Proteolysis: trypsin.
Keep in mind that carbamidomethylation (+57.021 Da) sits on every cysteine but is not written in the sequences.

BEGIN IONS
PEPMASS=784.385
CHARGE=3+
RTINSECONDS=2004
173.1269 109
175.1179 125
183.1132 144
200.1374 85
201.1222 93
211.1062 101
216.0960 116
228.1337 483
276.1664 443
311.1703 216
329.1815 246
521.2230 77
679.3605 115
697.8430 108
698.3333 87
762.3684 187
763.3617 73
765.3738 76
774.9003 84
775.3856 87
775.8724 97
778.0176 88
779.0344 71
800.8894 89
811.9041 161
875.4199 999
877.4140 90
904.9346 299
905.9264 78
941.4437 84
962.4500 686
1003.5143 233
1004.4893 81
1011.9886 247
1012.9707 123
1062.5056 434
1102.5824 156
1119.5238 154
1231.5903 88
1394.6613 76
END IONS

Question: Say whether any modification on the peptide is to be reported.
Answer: No, nothing to report.

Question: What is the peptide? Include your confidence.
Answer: INTVDGEVEYEVKPGTQTDTR, firm, 99%

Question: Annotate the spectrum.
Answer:
  173.1269 internal TV-CO
  175.1179 y1
  183.1132 internal TV-H2O
  200.1374 a2
  201.1222 internal TV
  211.1062 b2-NH3
  216.0960 internal NT
  228.1337 b2
  276.1664 y2
  311.1703 b3-H2O
  329.1815 b3
  521.2230 internal EVEY
  697.8430 y12 2+
  762.3684 y13 2+
  811.9041 y14 2+
  875.4199 y8
  904.9346 y16 2+
  962.4500 y17 2+
  1003.5143 y9
  1011.9886 y18 2+
  1062.5056 y19 2+
  1102.5824 y10
  1119.5238 y20 2+

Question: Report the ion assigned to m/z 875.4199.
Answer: For m/z 875.4199, the assignment is y8: the last 8 residues (PGTQTDTR), charge 1+.

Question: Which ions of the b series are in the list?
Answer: b2 and b3.

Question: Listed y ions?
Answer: y1, y2, y8, y9, y10, y12, y13, y14, y16, y17, y18, y19 and y20.

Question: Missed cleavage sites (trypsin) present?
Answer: Missed sites: 0.